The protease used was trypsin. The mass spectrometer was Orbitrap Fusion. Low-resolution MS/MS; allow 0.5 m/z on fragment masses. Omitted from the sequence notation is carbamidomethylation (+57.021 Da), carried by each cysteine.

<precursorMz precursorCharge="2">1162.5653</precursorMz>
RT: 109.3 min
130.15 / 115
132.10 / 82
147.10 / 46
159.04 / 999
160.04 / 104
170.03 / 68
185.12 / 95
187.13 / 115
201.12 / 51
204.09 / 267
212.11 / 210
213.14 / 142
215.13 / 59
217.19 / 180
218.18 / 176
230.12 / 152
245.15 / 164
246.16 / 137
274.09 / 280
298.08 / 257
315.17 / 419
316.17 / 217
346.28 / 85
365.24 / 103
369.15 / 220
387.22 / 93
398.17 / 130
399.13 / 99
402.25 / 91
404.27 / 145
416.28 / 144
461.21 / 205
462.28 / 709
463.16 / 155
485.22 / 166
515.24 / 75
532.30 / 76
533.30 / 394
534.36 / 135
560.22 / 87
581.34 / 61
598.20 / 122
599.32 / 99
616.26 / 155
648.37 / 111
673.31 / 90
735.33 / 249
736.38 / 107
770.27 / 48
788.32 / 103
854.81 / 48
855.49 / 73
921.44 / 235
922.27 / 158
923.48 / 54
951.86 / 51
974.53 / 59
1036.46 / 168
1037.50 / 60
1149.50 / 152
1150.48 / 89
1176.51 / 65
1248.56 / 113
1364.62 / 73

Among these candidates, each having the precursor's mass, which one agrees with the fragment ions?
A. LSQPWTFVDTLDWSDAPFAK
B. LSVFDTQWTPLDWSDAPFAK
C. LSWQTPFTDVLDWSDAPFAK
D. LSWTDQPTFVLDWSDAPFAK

Best fit: C
The b and y ion matches total 11 for A, 11 for B, 16 for C and 13 for D.

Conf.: high
Fragment annotation:
ion	m/z
y1-NH3	130.15
y1	147.10
immonium W	159.04
y2	218.18
y3	365.24
b3-H2O	369.15
b3	387.22
y4	462.28
y4 isotope	463.16
y5	533.30
y5 isotope	534.36
b5-H2O	598.20
b5	616.26
y6	648.37
y7	735.33
y7 isotope	736.38
y15 2+	854.81
y8	921.44
y8 isotope	922.27
y9	1036.46
y9 isotope	1037.50
y10	1149.50
y10 isotope	1150.48
y11	1248.56